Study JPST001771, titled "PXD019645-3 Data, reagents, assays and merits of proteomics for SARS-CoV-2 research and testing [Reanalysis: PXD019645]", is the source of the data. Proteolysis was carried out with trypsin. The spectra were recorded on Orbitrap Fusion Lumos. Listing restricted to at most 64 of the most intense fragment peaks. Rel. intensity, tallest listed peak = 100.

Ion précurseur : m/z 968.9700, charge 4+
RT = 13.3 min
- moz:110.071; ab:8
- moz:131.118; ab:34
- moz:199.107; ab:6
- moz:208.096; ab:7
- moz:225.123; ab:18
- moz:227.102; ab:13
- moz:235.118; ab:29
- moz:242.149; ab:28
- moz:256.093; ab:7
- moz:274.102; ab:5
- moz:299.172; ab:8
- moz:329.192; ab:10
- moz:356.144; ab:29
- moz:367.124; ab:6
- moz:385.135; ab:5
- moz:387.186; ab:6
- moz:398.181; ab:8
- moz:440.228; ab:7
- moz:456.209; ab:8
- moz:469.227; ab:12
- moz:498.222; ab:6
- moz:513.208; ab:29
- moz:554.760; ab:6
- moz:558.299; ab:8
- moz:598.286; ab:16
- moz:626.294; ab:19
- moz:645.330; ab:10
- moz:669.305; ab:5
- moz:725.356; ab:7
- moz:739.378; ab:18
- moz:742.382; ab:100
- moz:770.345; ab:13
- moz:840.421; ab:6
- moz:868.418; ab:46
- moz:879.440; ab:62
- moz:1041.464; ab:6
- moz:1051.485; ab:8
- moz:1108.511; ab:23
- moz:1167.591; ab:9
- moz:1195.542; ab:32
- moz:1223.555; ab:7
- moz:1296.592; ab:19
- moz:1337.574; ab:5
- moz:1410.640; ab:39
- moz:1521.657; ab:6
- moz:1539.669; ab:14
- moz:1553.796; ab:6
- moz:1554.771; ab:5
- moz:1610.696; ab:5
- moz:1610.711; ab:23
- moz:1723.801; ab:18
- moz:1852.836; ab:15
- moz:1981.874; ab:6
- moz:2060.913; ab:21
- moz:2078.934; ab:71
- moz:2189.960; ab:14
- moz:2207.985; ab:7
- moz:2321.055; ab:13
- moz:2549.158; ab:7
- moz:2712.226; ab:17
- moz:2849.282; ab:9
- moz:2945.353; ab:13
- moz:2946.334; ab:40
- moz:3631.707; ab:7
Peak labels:
329.192	y3
558.299	y5
645.330	y6
742.382	y7
879.440	y8
440.228	y8++
1051.485	y10
1108.511	y11
554.760	y11++
1195.542	y12
1296.592	y13
1410.640	y14
1539.669	y15
770.345	y15++
1610.711	y16
1723.801	y17
1852.836	y18
1981.874	y19
2078.934	y20
2207.985	y21
2321.055	y22
2549.158	y24
2712.226	y25
2849.282	y26
2946.334	y27
3631.707	y34
242.149	b2
299.172	b3
1167.591	b21++
725.356	y7-NH3
1521.657	y15-H2O
2060.913	y20-H2O
2189.960	y21-H2O
225.123	b2-NH3
498.222	b5-NH3
199.107	int(EP-CO)
227.102	int(EP)
235.118	int(PH)
256.093	int(GSE-H2O)
274.102	int(GSE)
356.144	int(EPE)
387.186	int(GSEL)
398.181	int(PHY)
469.227	int(LEPE)
513.208	int(PHYD)
626.294	int(PHYDI)
669.305	int(PEELAE)
739.378	int(PHYDIL)
110.071	imm(H)
Interpretation: LQGSELSLVPHYDILEPEELAENTSGGDHPSTQGPR, probability 99%
Formula: C166H258N46O61
Theoretical neutral mass: 3871.8501 Da
Precursor mass error: +0.2 ppm
Explained intensity: 84%